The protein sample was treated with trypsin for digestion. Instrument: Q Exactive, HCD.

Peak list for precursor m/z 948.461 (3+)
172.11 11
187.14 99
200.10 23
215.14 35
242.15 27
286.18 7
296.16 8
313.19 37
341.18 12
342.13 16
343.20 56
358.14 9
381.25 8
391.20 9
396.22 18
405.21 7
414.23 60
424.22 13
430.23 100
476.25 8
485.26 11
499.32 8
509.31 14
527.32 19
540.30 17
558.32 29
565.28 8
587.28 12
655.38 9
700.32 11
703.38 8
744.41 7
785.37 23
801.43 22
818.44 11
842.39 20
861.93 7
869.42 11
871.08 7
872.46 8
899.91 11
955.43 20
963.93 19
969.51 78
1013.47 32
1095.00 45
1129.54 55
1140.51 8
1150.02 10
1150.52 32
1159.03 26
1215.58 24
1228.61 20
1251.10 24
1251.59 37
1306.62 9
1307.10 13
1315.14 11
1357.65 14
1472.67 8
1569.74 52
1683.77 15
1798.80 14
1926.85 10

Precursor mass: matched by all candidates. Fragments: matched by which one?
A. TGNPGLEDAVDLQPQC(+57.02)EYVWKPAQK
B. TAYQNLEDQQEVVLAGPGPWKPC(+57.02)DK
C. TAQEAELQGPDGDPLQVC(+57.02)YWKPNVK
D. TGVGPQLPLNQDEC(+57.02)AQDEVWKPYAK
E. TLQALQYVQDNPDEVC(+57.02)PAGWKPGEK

Best fit: E
b and y ion matches: 1 for A, 0 for B, 1 for C, 0 for D and 30 for E.

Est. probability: 99%
Explained peaks: int(QA-CO) 172.11, a2+ 187.14, int(QA) 200.10, b2+ 215.14, int(LQ) 242.15, int(LQA) 313.19, int(PDE) 342.13, b3+ 343.20, int(QDN) 358.14, int(QYV) 391.20, b4-H2O+ 396.22, int(LQY) 405.21, b4+ 414.23, y4+ 430.23, y9-H2O++ 476.25, y9++ 485.26, a5+ 499.32, b5-H2O+ 509.31, b5+ 527.32, int(PAGWK) 540.30, y5+ 558.32, y10++ 565.28, b6+ 655.38, y6+ 744.41, y14++ 785.37, y7+ 801.43, b7+ 818.44, y15++ 842.39, y8+ 872.46, y16++ 899.91, y17-NH3++ 955.43, y17++ 963.93, y9+ 969.51, y18++ 1013.47, y19++ 1095.00, y10+ 1129.54, y20-H2O++ 1150.02, y20-NH3++ 1150.52, y20++ 1159.03, y21++ 1215.58, y11+ 1228.61, y23-NH3++ 1306.62, y12+ 1357.65, y13+ 1472.67, y14+ 1569.74, y15+ 1683.77, y16+ 1798.80, y17+ 1926.85